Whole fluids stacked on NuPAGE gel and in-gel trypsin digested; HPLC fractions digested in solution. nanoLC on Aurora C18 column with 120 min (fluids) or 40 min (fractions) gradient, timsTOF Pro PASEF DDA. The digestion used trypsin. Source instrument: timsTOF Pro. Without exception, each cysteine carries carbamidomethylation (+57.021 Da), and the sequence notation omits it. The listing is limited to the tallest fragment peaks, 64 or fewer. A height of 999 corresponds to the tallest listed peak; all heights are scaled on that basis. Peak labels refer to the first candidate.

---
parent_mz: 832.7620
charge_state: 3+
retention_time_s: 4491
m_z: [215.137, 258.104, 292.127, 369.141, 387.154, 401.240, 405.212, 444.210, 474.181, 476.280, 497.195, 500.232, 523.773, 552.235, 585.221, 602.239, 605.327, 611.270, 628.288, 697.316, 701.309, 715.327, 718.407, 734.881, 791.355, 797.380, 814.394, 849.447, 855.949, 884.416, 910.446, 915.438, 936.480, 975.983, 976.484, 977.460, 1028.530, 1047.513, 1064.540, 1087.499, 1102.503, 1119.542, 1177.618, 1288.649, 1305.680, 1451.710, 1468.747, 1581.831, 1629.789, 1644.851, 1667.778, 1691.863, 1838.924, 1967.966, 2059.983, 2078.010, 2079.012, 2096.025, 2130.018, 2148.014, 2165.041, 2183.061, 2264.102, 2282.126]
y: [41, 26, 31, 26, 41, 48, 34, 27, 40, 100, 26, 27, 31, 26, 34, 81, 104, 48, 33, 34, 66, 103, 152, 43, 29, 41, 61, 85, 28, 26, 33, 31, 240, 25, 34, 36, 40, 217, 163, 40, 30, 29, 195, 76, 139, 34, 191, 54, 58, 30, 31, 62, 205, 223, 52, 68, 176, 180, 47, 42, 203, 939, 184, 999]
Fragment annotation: y4 at 476.28 | y5 +E at 605.33 | y6 +L at 718.41 | y7 +M at 849.45 | y8 +S at 936.48 | y9 +Q at 1064.54 | y10 +L at 1177.62 | y11 +Q at 1305.68 | y12 +Y at 1468.75 | y12++ at 734.88 | y13 +I at 1581.83 | y15 +EQ at 1838.92 | y16 +E at 1967.97 | y17 +Q at 2096.03 | y18 +S at 2183.06 | y19 +V at 2282.13 | b2 +TI at 215.14 | b4 +VS at 401.24 | b8 at 915.44 | b9 +I at 1028.53 | y9-NH3 at 1047.51 | y9-H2O++ at 523.77 | y11-NH3 at 1288.65 | y12-NH3 at 1451.71 | y14-H2O at 1691.86 | y16-NH3++ at 975.98 | y17-H2O at 2078.01 | y17-NH3 at 2079.01 | y18-H2O at 2165.04 | y19-H2O at 2264.10 | internal YQ at 292.13 | internal QIY at 405.21 | internal VSQE at 444.21 | internal SQEE at 474.18 | internal EEQI at 500.23 | y16-NH3++ M+1 at 976.48
Assignment: TIVSQEEQIYQLQSMLESNKK (prob. 0.99)
PTMs: none | Formula: C107H178N28O38S | Monoisotopic mass: 2495.2578 Da | Precursor error: +2.6 ppm | Cleavages seen: 15 of 20